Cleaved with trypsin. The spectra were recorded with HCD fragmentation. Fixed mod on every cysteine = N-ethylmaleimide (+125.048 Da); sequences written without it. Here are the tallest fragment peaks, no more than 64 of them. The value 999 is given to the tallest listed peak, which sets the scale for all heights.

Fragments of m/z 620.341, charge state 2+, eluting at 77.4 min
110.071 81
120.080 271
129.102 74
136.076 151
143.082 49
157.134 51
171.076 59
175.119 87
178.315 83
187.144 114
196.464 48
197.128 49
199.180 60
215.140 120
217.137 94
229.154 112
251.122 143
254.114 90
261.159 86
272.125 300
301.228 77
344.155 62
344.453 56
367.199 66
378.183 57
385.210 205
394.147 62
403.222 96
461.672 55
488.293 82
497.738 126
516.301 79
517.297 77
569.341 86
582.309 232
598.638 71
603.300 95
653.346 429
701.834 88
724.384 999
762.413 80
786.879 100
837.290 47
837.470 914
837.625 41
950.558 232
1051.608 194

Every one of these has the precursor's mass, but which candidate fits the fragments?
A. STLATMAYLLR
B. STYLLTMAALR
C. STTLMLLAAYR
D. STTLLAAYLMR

Candidate D: STTLLAAYLMR. The b and y ion matches total 2 for A, 2 for B, 5 for C and 9 for D.

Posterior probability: 99%
Ion assignments: 175.119 -> y1, 582.309 -> y4, 653.346 -> y5, 724.384 -> y6, 837.470 -> y7, 950.558 -> y8, 1051.608 -> y9, 403.222 -> b4, 516.301 -> b5, 517.297 -> y9-H2O 2+, 171.076 -> b2-H2O, 272.125 -> b3-H2O, 385.210 -> b4-H2O, 143.082 -> int. AA, 187.144 -> int. TL-CO, 197.128 -> int. TL-H2O, 215.140 -> int. TL, 136.076 -> immonium Y